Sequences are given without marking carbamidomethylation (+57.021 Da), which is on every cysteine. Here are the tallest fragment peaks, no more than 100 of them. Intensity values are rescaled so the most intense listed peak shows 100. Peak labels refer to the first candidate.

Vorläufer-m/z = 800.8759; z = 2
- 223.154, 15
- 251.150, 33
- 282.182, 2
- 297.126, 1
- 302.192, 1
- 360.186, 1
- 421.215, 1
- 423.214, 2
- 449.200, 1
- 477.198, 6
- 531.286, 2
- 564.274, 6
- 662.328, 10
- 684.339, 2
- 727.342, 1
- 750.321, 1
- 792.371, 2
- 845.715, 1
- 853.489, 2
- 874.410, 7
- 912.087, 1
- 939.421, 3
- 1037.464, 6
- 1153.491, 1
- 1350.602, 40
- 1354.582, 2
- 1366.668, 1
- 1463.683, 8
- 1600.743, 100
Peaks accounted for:
- y5, 531.286
- y6, 662.328
- y8, 874.410
- y9, 1037.464
- y12, 1350.602
- y13, 1463.683
- b2, 251.150
- b5, 564.274
- b6, 727.342
- b8, 939.421
- a2, 223.154
- p-NH3(2+), 792.371
- p, 1600.743
- internal-PTDY, 477.198
Proposed peptides:
- HLPTDYPDMGAVER (fairly confident, 90%)
Mods: none
Formula: C69H105N19O23S
Mass error: +1.3 ppm
Bond coverage: 6 of 13
Source protein: Phospho-2-dehydro-3-deoxyheptonate aldolase (CCNA_02385, A0A0H3CBY3)
Position in protein: 17-30
Species: Caulobacter vibrioides

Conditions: Sample source (organism): Caulobacter vibrioides NA1000. Conditions of this sample: strain: NA1000; material: whole cells. The peptides result from digestion with trypsin. The experiment used timsTOF Pro as its mass spectrometer.